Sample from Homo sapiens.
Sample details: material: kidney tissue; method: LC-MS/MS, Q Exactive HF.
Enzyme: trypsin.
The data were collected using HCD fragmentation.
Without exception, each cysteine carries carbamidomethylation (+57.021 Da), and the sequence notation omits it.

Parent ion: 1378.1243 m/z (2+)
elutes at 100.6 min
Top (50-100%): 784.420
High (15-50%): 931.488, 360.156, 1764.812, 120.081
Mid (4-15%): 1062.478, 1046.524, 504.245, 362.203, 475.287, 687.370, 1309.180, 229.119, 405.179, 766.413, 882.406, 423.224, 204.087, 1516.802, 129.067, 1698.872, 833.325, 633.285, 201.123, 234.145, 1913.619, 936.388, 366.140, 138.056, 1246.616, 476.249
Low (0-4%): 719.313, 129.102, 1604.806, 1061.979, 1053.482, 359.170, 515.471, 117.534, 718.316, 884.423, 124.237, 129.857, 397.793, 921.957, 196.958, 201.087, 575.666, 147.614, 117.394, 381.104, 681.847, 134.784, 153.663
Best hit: DLFGAEPFDPFNCGAADFPPDIQSK (confidence 0.90)
Monoisotopic mass: 2754.2272 Da; Precursor error: +2.5 ppm; Bonds covered: 11 of 24; Residues whose order the peaks leave open: D1-L2, F3-A5, P7-D9, P10-A16, P20-D21, S24-K25
What each peak is: imm F 120.081, int GA 129.067, y1-18 129.102, int AE 201.087, a2 201.123, b2 229.119, y2 234.145, int PFN 359.170, int PFD 360.156, y3 362.203, int FGAE 405.179, int PPDI 423.224, y4 475.287, a5 476.249, b5 504.245, b6 633.285, y6 687.370, int PFDPFN 718.316, y7-18 766.413, y7 784.420, y16^2 882.406, y8 931.488, y9 1046.524, y19^2 1061.979